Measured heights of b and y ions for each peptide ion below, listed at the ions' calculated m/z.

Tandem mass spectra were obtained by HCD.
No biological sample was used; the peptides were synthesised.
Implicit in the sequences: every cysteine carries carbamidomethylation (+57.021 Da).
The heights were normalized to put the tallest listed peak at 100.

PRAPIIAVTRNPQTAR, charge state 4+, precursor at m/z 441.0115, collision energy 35
163.103 3 b3^2
175.119 17 y1
211.629 5 b4^2
246.156 3 y2
268.171 3 b5^2
286.661 3 y5^2
325.198 13 b3
347.204 5 y3
421.733 3 y7^2
422.251 5 b4
472.257 35 y8^2
521.791 46 y9^2
535.335 61 b5
557.310 100 y10^2
572.315 10 y5
595.362 2 b11^2
613.852 27 y11^2
648.419 10 b6
686.358 6 y6
719.456 6 b7

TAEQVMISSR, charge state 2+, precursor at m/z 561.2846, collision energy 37
173.092 57 b2
175.119 15 y1
262.151 6 y2
297.157 1 y5^2
302.135 15 b3
349.183 42 y3
430.193 9 b4
462.267 41 y4
529.262 3 b5
593.308 100 y5
692.376 74 y6
820.435 50 y7
949.477 43 y8
1020.514 5 y9

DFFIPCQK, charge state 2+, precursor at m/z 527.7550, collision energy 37
147.113 3 y1
263.103 49 b2
266.631 4 y4^2
275.171 16 y2
410.171 8 b3
435.202 21 y3
532.255 100 y4
645.339 12 y5
792.407 5 y6

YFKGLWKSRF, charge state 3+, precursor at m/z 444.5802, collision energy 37
166.086 40 y1
322.187 9 y2
362.200 10 y5^2
409.219 57 y3
447.253 10 y7^2
496.255 12 b4
511.301 23 y8^2
537.314 66 y4
584.835 6 y9^2
609.340 7 b5
723.394 57 y5
836.478 14 y6
893.499 100 y7
1021.594 5 y8

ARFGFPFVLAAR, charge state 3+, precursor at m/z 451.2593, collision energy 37
175.119 39 y1
215.642 1 y4^2
228.146 6 b2
246.156 12 y2
290.156 1 b5^2
317.193 48 y3
338.682 16 b6^2
375.214 1 b3
430.277 100 y4
432.235 15 b4
529.346 61 y5
579.304 88 b5
676.414 23 y6
773.467 4 y7
823.425 27 b7
922.493 3 b8

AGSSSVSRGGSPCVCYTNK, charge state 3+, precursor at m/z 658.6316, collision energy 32
129.066 33 b2
147.113 14 y1
216.098 22 b3
261.156 33 y2
362.203 29 y3
392.687 3 y6^2
472.702 3 y7^2
521.228 57 y8^2
525.267 30 y4
595.765 5 b13^2
685.297 61 y5
699.816 8 y12^2
743.332 61 y13^2
784.366 43 y6
792.867 61 y14^2
836.383 100 y15^2
846.406 7 b10
879.898 71 y16^2
914.391 7 b18^2
923.415 41 y17^2
933.438 39 b11
944.396 25 y7
951.925 38 y18^2
1041.449 30 y8
1190.522 6 b13
1242.524 5 y11

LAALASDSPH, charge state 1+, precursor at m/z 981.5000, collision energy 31
156.077 40 y1
185.128 11 b2
253.130 100 y2
256.166 37 b3
340.162 33 y3
369.250 11 b4
440.287 11 b5
455.188 20 y4
527.319 3 b6
542.221 40 y5
613.258 32 y6
642.346 8 b7
726.342 16 y7
729.378 12 b8
797.379 17 y8
826.430 3 b9
868.416 4 y9

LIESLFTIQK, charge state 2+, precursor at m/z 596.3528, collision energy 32
147.113 8 y1
227.175 69 b2
275.171 27 y2
356.218 9 b3
388.255 23 y3
443.250 6 b4
489.303 33 y4
636.372 39 y5
749.456 14 y6
836.488 42 y7
965.530 100 y8
1078.614 10 y9